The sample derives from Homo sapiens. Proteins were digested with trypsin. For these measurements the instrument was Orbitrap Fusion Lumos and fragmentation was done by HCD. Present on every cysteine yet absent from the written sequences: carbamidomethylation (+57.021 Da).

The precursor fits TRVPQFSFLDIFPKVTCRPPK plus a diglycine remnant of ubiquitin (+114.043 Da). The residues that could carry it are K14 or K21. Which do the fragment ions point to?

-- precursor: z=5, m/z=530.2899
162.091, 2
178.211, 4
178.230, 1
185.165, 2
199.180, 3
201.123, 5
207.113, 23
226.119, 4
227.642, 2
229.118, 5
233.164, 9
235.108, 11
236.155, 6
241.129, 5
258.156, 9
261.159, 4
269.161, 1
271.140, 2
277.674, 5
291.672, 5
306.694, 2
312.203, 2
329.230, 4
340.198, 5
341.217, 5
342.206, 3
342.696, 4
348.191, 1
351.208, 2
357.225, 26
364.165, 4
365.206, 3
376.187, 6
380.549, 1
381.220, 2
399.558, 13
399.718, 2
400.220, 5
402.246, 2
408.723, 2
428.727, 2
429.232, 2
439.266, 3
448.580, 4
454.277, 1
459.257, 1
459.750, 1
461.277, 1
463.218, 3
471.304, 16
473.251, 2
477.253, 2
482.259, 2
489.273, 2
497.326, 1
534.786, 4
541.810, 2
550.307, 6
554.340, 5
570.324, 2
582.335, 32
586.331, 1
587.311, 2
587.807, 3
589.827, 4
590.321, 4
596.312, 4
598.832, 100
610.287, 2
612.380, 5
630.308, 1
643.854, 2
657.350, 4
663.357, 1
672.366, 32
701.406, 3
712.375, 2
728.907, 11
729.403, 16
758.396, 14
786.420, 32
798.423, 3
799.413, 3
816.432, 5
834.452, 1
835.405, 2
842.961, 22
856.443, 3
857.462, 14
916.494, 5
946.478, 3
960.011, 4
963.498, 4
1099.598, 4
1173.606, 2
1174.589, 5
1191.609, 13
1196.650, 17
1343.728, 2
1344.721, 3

The assignment to K14 agrees with y3 at 341.217, y6 at 758.396 and y7 at 857.462, while the assignment to K21 does not. The modification sits at K14, so the peptide is TRVPQFSFLDIFPK(gg)VTCRPPK.

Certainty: 0.99
Peak labels:
y9++	598.832
y10++	672.366
y12++	786.420
b5	582.335
b3	357.225
internal FS-CO	207.113
y13++	842.961
y9	1196.650
b6	729.403
y7	857.462
y6	758.396
y9+++	399.558
b10	1191.609
y11++	728.907
internal FS	235.108
b2	258.156
internal FL-CO	233.164
y8++	550.307
internal FLD	376.187
y14++	916.494
b5++	291.672
b3-NH3	340.198
b2-NH3	241.129
y3	341.217
a5	554.340
internal LD	229.118
b10-NH3	1174.589
b7	816.432
internal VT	201.123
b8	963.498
internal PQ	226.119
y10+++	448.580
y8	1099.598
b10++	596.312
a3	329.230
internal FL	261.159
y9-H2O++	589.827
y9-NH3++	590.321
y15++	960.011
y5	657.350
b7-NH3	799.413
internal PK(gg)V	439.266
b6++	365.206
b7-H2O	798.423
internal SFLD	463.218
y10 isotope	1344.721
b8-NH3	946.478
internal PK(gg)VTCR	856.443
a6	701.406
b7++	408.723
b8-H2O++	473.251
b8++	482.259
y7++	429.232
b10-H2O	1173.606
b10-H2O++	587.311
y10	1343.728
b7-H2O++	399.718
b4++	227.642
internal FLDI	489.273
b11-H2O++	643.854
b6-NH3	712.375
b4	454.277
y10-H2O++	663.357
internal FPK(gg)V	586.331
internal SFL	348.191
b20+++	834.452
y4	497.326